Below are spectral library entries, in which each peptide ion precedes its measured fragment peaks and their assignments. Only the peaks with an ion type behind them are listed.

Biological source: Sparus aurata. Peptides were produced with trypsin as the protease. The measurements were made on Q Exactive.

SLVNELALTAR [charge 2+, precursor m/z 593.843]
86.097, 509 [imm. L/I];
87.056, 73 [imm. N];
173.128, 999 [a(2)];
175.119, 172 [y(1)];
201.123, 826 [b(2)];
214.118, 91 [VN internal];
246.155, 63 [y(2)];
343.161, 90 [VNE internal];
347.202, 125 [y(3)];
357.177, 84 [NEL internal];
397.208, 73 [b(4)-NH3];
460.287, 206 [y(4)];
531.324, 497 [y(5)];
644.406, 367 [y(6)];
773.447, 175 [y(7)];
870.462, 80 [y(8)-NH3];
887.494, 470 [y(8)];
986.559, 210 [y(9)]
ID confidence: firm

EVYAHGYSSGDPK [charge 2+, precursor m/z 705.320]
101.108, 35 [imm. K];
110.072, 148 [imm. H];
129.103, 186 [y(1)-H2O];
130.086, 53 [y(1)-NH3];
136.076, 155 [imm. Y];
147.113, 170 [y(1)];
181.109, 11 [AH-CO internal];
195.088, 36 [HG internal];
201.124, 127 [a(2)];
209.103, 26 [AH internal];
211.108, 20 [b(2)-H2O];
226.155, 155 [y(2)-H2O];
227.140, 27 [y(2)-NH3];
229.119, 98 [b(2)];
244.166, 999 [y(2)];
347.120, 20 [SSGD internal];
358.153, 22 [HGY internal];
372.168, 22 [YAH internal];
374.172, 42 [b(3)-H2O];
392.182, 41 [b(3)];
429.189, 12 [YAHG internal];
463.220, 13 [b(4)];
474.216, 35 [y(9)++];
572.284, 51 [a(5)];
582.269, 28 [b(5)-H2O];
590.280, 25 [y(6)];
591.268, 16 [y(11)++];
600.278, 55 [b(5)];
639.290, 25 [b(6)-H2O];
657.300, 50 [b(6)];
696.315, 16 [p-H2O++];
753.340, 18 [y(7)];
792.365, 12 [a(7)];
802.352, 16 [b(7)-H2O];
810.364, 98 [y(8)];
820.361, 31 [b(7)];
889.385, 12 [b(8)-H2O];
907.392, 15 [b(8)];
947.420, 57 [y(9)];
1018.461, 23 [y(10)];
1148.465, 68 [b(11)-H2O];
1166.477, 150 [b(11)];
1181.522, 11 [y(11)]
ID confidence: firm

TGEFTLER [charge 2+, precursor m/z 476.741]
74.061, 999 [a(1)];
84.045, 312 [imm. E-H2O];
86.097, 443 [imm. L/I];
102.055, 464 [imm. E];
131.082, 342 [a(2)];
159.076, 500 [b(2)];
288.118, 368 [b(3)];
417.248, 263 [y(3)];
518.294, 577 [y(4)];
665.358, 317 [y(5)]
ID confidence: firm

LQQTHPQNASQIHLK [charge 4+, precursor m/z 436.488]
129.102, 576 [y(1)-H2O];
130.086, 347 [y(1)-NH3];
147.113, 566 [y(1)];
225.123, 353 [b(2)-NH3];
242.149, 503 [b(2)];
242.186, 101 [y(2)-H2O];
260.196, 567 [y(2)];
340.161, 414 [PQN internal];
364.234, 255 [IHL internal];
379.210, 238 [y(10)+++];
397.255, 831 [y(3)];
411.197, 161 [PQNA internal];
466.240, 249 [SQIH internal];
477.219, 264 [HPQN internal];
492.291, 102 [QIHL internal];
510.339, 557 [y(4)];
559.803, 156 [y(10)-NH3++];
568.313, 194 [y(10)++];
621.370, 293 [y(5)-NH3];
638.395, 244 [y(5)];
725.429, 999 [y(6)];
796.467, 203 [y(7)];
910.511, 330 [y(8)];
1135.621, 183 [y(10)]
ID confidence: firm